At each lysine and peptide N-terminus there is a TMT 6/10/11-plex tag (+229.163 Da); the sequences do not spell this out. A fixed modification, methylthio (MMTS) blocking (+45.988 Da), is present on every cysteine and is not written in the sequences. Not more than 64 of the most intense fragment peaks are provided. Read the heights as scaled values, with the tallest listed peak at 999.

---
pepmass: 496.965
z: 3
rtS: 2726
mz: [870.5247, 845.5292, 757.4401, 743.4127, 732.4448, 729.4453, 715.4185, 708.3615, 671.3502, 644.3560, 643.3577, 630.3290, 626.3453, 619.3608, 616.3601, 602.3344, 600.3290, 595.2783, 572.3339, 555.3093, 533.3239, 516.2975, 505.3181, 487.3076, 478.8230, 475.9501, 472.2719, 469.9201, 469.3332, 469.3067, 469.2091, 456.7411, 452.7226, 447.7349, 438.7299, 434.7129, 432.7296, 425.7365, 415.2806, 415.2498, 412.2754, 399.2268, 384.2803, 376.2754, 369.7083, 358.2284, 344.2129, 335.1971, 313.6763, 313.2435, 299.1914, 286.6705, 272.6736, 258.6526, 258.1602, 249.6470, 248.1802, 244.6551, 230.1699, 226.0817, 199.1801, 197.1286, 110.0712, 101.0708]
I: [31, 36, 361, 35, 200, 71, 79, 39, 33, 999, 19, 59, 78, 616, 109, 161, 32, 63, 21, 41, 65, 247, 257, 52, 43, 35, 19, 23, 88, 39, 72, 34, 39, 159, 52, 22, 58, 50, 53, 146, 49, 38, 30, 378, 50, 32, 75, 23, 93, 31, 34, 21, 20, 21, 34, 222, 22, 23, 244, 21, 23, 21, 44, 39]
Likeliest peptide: NATQILNEK (confidence 99%)
Modified residues: only the fixed ones
Chemical formula: C59[13C]8H115N15[15N]2O20
Bonds covered: 8 of 8
Residues the ladder does not order: none
Annotation: {"101.0708": "imm Q", "230.1699": "cleaved tag", "344.2129": "b1", "376.2754": "y1", "415.2498": "b2", "487.3076": "y2-18", "505.3181": "y2", "516.2975": "b3", "602.3344": "y3-17", "616.3601": "a4", "619.3608": "y3", "626.3453": "b4-18", "644.3560": "b4", "715.4185": "y4-17", "729.4453": "a5", "732.4448": "y4", "757.4401": "b5", "845.5292": "y5", "870.5247": "b6"}

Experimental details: Taxonomy: Mus musculus. The protease here was trypsin. Which instrument? Orbitrap Fusion Lumos.